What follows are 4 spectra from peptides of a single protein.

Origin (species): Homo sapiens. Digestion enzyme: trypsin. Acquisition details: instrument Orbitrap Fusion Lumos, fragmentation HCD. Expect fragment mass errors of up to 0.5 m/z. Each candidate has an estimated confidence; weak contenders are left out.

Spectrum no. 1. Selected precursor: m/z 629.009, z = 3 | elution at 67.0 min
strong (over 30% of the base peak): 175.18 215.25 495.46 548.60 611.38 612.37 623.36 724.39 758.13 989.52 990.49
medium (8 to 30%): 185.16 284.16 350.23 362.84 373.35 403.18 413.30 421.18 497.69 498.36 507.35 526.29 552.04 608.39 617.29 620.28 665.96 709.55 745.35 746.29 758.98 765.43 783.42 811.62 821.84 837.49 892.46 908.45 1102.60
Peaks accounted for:
215.25  a2
373.35  y6^2
495.46  y8^2
497.69  b9^2
507.35  y4
548.60  y14^3
552.04  y9^2
608.39  y5
623.36  prec-H2O^3
665.96  y11^2
709.55  y12^2
745.35  y6
746.29  y6 isotope
758.13  y13^2
765.43  b7-H2O
783.42  b7
811.62  b14-H2O^2
821.84  y14^2
892.46  y7
989.52  y8
990.49  y8 isotope
1102.60  y9
What it could be: {"EIKPSVELPFHTFNVK": "99%"}

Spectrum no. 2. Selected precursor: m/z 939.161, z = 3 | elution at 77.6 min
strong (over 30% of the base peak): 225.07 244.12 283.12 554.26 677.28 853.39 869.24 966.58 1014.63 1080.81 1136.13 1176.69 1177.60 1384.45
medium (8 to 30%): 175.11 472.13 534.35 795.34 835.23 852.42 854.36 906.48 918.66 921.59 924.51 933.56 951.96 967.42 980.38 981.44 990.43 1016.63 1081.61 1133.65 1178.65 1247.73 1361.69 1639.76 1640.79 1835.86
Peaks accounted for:
175.11  y1
225.07  b2
534.35  y4 or b5-H2O
795.34  b7
852.42  b8
853.39  y7
854.36  y7 isotope
869.24  b17^2
918.66  y17^2
933.56  prec-H2O^3
966.58  y8
967.42  y8 isotope
1176.69  y10 or b11
1247.73  y11
1361.69  y13
1639.76  y15 or b16
1835.86  y17
What it could be: {"HSITLGWGKPVYDGGAPIIGYVVEMR": "99%"}

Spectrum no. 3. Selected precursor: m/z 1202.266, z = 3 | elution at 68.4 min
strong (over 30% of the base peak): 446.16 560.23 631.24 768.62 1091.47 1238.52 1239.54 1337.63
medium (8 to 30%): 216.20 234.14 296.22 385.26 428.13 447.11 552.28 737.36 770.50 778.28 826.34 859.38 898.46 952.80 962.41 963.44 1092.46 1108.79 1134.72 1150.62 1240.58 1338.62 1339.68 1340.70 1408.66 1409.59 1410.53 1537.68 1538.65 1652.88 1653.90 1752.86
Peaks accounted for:
216.20  y2-H2O
234.14  y2
296.22  b3-H2O
385.26  b4
428.13  y4-H2O
446.16  y4
447.11  y4 isotope
552.28  b7-H2O
560.23  y5
631.24  y6
770.50  b9
859.38  y8
898.46  b10
962.41  y9
1091.47  y10
1092.46  y10 isotope
1108.79  b12
1134.72  b23^2
1238.52  y11
1239.54  y11 isotope
1337.63  y12
1338.62  y12 isotope
1408.66  y13
1409.59  y13 isotope
1537.68  y14
1538.65  y14 isotope
1652.88  b17
1653.90  b17 isotope
1752.86  y16
What it could be: {"LTVAGGAISKPLTDQTVAESQEAVFECEVANPDSK": "99%"}

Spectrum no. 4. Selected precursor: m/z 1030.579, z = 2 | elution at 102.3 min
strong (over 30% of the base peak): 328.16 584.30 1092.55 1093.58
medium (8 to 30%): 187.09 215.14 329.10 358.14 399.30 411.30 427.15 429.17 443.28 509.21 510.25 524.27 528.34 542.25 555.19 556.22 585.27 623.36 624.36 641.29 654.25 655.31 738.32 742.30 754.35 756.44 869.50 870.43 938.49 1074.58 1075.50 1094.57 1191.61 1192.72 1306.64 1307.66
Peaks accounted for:
187.09  a2
215.14  b2
328.16  b3
399.30  a4
427.15  b4
524.27  b5-H2O
542.25  b5
584.30  y5
585.27  y5 isotope
623.36  b6-H2O
641.29  b6
742.30  y7
754.35  b7
869.50  b8
938.49  y9
1074.58  y11-H2O
1092.55  y11
1093.58  y11 isotope
1191.61  y12
1192.72  y12 isotope
1306.64  y13
1307.66  y13 isotope
What it could be: {"TIIVDVLDVPGPVGTPFLAH": "99%"}

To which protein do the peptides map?
Titin (TTN, Q8WZ42).